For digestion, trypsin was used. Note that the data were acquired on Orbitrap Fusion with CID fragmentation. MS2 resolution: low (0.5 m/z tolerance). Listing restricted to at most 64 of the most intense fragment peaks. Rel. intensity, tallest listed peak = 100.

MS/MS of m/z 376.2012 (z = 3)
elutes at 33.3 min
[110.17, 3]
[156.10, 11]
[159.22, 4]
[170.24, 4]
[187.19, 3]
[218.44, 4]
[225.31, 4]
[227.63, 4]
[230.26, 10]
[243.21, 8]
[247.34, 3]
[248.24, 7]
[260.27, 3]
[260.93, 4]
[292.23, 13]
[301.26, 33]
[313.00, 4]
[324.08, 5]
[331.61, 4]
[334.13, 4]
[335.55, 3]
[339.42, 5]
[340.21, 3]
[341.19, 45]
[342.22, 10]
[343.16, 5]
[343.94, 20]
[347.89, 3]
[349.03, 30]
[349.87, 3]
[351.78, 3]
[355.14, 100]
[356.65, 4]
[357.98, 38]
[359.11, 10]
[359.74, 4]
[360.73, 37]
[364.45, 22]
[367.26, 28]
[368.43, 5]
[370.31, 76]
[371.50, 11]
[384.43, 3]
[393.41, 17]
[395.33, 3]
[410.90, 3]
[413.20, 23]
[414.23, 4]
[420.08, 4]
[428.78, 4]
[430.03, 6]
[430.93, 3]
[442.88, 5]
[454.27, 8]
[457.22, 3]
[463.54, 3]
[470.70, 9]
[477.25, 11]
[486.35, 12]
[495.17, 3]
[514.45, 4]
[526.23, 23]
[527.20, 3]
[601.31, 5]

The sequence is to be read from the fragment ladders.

Precursor m/z 376.2012, charge 3+, neutral mass 1125.582 Da.

y series read C-terminus first; origin at water plus a proton (19.018):
y1 156.10: +137.08 = H
y2 243.21: +87.11 = S
y3 342.22: +99.01 = V
y4 413.20: +70.98 = A
y5 526.23: +113.03 = L/I
From the last y ion to the whole peptide (MH+): 600.36 = an unread stretch

b ladder, starting at 1.007 for a proton, read from the N-terminus:
b1 367.26: +366.25 = H with the terminal +229.16
b2 454.27: +87.01 = S
b3 601.31: +147.04 = tentatively F, or M(+15.99)

These steps get as far as (+229.16)-HS{147.04}LAVSH, leaving the gaps open. Mass does not tell L from I, so L stands for either.

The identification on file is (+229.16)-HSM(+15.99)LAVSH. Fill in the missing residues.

Gap 147.04 -> M(+15.99) (147.035)
Calculated mass 1125.580 Da; observed 1125.582 Da.

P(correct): 99%
Fragment matches: 370.31 -> precursor-H2O^3, 357.98 -> b4^2, 301.26 -> b3^2, 367.26 -> b1, 413.20 -> y4, 526.23 -> y5, 393.41 -> b5^2, 486.35 -> b7^2, 477.25 -> b7-H2O^2, 156.10 -> y1, 342.22 -> y3, 454.27 -> b2, 243.21 -> y2, 601.31 -> b3, 368.43 -> b1 iso1, 414.23 -> y4 iso1, 110.17 -> imm. H, 527.20 -> y5 iso1